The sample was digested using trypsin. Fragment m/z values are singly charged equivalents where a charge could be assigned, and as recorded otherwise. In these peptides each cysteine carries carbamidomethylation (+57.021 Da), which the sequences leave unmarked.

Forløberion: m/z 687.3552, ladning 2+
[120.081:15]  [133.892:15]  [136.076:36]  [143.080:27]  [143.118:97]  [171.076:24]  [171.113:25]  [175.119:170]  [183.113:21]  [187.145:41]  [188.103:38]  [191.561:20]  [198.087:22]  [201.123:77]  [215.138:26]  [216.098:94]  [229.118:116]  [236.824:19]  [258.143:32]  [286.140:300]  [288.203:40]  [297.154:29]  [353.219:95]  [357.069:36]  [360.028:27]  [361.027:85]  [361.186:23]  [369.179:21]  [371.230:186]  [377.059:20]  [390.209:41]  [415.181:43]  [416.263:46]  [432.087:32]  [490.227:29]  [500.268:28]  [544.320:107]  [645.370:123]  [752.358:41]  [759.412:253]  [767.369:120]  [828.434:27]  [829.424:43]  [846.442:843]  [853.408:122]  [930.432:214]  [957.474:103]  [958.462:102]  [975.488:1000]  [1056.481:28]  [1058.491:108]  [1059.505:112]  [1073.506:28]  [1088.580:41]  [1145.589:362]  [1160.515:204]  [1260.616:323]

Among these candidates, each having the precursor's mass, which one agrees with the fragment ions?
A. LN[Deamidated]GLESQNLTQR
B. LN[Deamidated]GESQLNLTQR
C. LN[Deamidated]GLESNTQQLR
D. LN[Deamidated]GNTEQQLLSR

LN[Deamidated]GLESNTQQLR, choice C.

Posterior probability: 0.99
Peak assignments: 143.118 is int. GL-CO; 171.113 is int. GL; 175.119 is y1; 188.103 is int. NT-CO; 198.087 is int. NT-H2O; 201.123 is a2; 216.098 is int. NT; 229.118 is b2; 258.143 is a3; 286.140 is b3; 288.203 is y2; 415.181 is int. N[Deamidated]GLE; 416.263 is y3; 544.320 is y4; 645.370 is y5; 759.412 is y6; 828.434 is y7-H2O; 829.424 is y7-NH3; 846.442 is y7; 957.474 is y8-H2O; 975.488 is y8; 1088.580 is y9; 1145.589 is y10; 1260.616 is y11